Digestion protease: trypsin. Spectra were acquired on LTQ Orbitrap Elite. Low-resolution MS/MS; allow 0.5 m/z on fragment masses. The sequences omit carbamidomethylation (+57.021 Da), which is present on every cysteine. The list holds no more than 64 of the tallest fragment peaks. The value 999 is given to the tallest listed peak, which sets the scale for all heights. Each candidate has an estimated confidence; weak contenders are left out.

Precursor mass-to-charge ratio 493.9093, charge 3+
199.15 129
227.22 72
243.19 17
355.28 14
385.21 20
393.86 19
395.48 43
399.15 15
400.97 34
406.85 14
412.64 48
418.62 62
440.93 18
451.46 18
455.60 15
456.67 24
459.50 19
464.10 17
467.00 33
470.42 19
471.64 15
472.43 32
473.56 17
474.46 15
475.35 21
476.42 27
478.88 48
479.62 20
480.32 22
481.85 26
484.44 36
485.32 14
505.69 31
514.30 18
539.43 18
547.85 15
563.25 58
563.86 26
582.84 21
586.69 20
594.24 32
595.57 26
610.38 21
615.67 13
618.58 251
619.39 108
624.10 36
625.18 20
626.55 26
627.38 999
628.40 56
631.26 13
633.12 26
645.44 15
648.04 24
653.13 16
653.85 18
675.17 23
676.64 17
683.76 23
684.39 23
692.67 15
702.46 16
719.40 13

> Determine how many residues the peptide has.
Residues: 12.

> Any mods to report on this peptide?
No, none to report.

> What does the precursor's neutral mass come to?
Applying (m/z − 1.00728) × 3 yields 1478.706 Da.

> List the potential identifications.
{"LIQDYKDGQEDR": "99%"}

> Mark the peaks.
199.15 is a2 | 227.22 is b2 | 505.69 is y8(2+) | 563.25 is y9(2+) | 618.58 is y10-H2O(2+) or y10-NH3(2+) | 627.38 is y10(2+)

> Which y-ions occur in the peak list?
y8, y9 and y10.

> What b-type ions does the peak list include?
b2.